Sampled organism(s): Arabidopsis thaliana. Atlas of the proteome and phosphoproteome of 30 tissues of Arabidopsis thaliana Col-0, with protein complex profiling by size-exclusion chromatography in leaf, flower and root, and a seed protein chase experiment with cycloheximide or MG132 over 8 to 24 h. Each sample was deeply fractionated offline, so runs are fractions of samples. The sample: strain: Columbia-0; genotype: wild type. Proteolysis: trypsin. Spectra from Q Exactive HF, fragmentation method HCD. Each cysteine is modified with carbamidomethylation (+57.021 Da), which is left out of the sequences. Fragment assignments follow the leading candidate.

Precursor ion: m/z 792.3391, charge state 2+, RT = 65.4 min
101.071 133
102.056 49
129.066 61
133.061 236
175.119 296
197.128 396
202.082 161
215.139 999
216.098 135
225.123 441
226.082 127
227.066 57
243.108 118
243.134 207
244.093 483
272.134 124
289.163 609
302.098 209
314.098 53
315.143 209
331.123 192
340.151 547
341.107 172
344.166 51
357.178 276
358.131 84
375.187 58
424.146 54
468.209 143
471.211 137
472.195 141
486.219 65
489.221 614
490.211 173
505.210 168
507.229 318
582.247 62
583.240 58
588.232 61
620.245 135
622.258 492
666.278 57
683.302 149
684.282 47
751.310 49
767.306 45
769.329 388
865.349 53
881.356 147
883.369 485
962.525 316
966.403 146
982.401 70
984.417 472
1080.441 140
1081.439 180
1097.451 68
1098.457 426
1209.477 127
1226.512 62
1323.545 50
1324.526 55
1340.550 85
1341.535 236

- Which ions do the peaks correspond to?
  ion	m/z
y1	175.119
y2	289.163
y3	507.229
y4	622.258
y5	769.329
y6	883.369
y7	984.417
y8	1098.457
y9	1226.512
y10	1341.535
b2	243.134
b4	486.219
y2-NH3	272.134
y3-H2O	489.221
y5-H2O	751.310
y6-H2O	865.349
y7-H2O	966.403
y8-H2O	1080.441
y8-NH3	1081.439
y10-H2O	1323.545
y10-NH3	1324.526
b2-H2O	225.123
b3-H2O	340.151
b4-H2O	468.209
b5-H2O	582.247
b5-NH3	583.240
b6-H2O	683.302
b6-NH3	684.282
a1	102.056
a2	215.139
internal NT	216.098
internal QN	243.108
internal DQ	244.093
internal LDQ	357.178
imm(Q)	101.071

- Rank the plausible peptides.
  ELDQNTNFDW(+31.99)NR
Confidence: 0.90